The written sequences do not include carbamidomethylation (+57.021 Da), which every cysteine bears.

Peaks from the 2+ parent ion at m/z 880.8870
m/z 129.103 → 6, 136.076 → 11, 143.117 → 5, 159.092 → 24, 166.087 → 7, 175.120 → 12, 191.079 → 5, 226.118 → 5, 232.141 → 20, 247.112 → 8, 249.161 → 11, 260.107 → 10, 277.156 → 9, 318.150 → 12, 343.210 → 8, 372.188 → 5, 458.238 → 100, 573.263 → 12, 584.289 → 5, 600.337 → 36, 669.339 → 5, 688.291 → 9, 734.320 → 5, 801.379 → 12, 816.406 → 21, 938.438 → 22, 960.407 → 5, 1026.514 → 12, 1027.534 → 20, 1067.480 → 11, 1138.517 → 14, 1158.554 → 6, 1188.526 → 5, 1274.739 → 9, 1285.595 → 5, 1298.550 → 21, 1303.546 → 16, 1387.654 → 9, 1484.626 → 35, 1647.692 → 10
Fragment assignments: 175.120 y1+; 232.141 y2+; 458.238 y4+; 573.263 y5+; 688.291 y6+; 801.379 y7+; 938.438 y8+; 1067.480 y9+; 1138.517 y10+; 1298.550 y11+; 1484.626 y12+; 1647.692 y13+; 277.156 b2+; 960.407 b7+; 1188.526 b9+; 1303.546 b10+; 249.161 a2+; 136.076 immonium Y; 159.092 immonium W
Peptide call: IYWCAEHLDDPEGR
Match confidence: 99%
Other candidates: nothing close
Modifications: only the fixed ones | Calculated mass: 1759.7624 Da | Mass error: -1.7 ppm | Explained intensity: 64% | Bonds covered: 12 of 13 | Taxon: Streptomyces rimosus

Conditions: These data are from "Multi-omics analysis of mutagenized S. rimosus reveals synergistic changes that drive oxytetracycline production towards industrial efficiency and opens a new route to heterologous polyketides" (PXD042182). Derived from Streptomyces rimosus subsp. rimosus. Recorded for this sample: material: cells. Digestion protease: trypsin. The measurements were made on Q Exactive HF. Peaks come from MaxQuant's processed lists, in which most multiply charged fragments are given as 1+.